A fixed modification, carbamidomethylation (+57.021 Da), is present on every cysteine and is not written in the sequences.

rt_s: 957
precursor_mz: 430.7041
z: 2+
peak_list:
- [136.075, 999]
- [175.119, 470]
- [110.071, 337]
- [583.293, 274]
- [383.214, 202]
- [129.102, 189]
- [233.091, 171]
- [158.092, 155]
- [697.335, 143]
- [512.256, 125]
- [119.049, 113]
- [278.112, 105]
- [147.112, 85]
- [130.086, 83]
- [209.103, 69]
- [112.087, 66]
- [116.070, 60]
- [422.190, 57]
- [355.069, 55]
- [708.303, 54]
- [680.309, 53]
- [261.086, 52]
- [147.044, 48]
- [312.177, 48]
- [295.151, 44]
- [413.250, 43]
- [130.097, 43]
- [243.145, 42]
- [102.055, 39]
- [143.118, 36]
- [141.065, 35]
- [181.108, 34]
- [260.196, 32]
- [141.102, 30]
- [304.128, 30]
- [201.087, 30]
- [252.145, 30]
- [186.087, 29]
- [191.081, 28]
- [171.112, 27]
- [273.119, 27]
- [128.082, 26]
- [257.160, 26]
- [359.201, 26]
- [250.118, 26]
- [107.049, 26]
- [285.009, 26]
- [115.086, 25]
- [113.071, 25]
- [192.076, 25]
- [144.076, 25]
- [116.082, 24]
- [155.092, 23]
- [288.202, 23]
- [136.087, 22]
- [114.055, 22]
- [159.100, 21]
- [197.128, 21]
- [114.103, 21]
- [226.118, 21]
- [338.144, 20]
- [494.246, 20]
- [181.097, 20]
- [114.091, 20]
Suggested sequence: YNAEAHR
Posterior probability: 99%
Calculated monoisotopic mass: 859.3937 Da
Precursor error: -0.0 ppm
Backbone bonds with an ion: 6 of 6
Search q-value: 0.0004
Source protein: Large ribosomal subunit protein uL18 (bma-rpl-5, A0A0I9N4S6)
Residues whose order the peaks leave open: none
Interpreted peaks:
* 102.055 = E immonium
* 110.071 = H immonium
* 112.087 = R-NH3 immonium
* 136.075 = Y immonium
* 158.092 = y1-NH3
* 175.119 = y1
* 181.108 = int. AH-CO
* 186.087 = int. NA
* 201.087 = int. AE
* 209.103 = int. AH
* 250.118 = a2
* 261.086 = b2-NH3
* 278.112 = b2
* 295.151 = y2-NH3
* 312.177 = y2
* 338.144 = int. EAH
* 383.214 = y3
* 422.190 = p-NH3^2
* 494.246 = y4-H2O
* 512.256 = y4
* 583.293 = y5
* 680.309 = y6-NH3
* 697.335 = y6

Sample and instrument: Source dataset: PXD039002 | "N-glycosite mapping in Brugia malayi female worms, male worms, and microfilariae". Sample source (organism): Brugia malayi. Recorded for this sample: material: microfilariae; time: microfilariae; treatment: PNGase F deglycosylation in 18O water; extract: total tryptic peptides (no enrichment). The digestion used trypsin. Fragmentation was carried out by HCD, with Q Exactive as the instrument.